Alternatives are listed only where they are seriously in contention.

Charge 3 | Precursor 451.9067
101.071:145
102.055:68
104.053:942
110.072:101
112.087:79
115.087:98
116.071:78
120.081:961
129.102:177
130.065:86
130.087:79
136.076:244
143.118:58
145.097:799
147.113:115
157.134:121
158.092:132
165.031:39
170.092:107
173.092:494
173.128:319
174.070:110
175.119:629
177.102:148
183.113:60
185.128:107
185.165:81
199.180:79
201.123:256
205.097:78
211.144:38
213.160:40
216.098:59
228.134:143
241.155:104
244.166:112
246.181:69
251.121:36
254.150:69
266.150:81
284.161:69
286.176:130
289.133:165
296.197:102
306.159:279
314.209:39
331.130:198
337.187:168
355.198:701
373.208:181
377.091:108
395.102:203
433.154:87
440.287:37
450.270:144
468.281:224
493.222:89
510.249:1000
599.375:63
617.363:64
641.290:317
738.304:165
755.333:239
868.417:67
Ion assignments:
- 104.053: Imm-M
- 112.087: Imm-R-17
- 120.081: Imm-F
- 145.097: a2
- 157.134: int(AL-28)
- 158.092: y1-17
- 173.092: b2
- 173.128: int(LS-28)
- 175.119: y1
- 177.102: int(GF-28)
- 183.113: int(LS-18)
- 185.128: int(AL)
- 201.123: int(LS)
- 205.097: int(GF)
- 228.134: int(LN)
- 286.176: b3
- 289.133: y2-17
- 296.197: int(LSI-18)
- 306.159: y2
- 314.209: int(LSI)
- 355.198: b4-18
- 373.208: b4
- 468.281: b5-18
- 493.222: y4-17
- 510.249: y4
- 599.375: b6
- 641.290: y5
- 738.304: y6-17
- 755.333: y6
- 868.417: y7
Hits:
  TALSILNMGFMR (high)
Chemical formula: C59H100N16O16S2
Explained intensity: 73%
Backbone bonds with an ion: 9 of 11
Protein match: Bisucaberin biosynthesis protein C (bibC, B6EP94)
Species: Aliivibrio salmonicida

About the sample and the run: The sample under study is from Aliivibrio salmonicida LFI1238. Proteins were proteolysed with trypsin. The mass spectrometer used was Q Exactive, with HCD as the fragmentation method.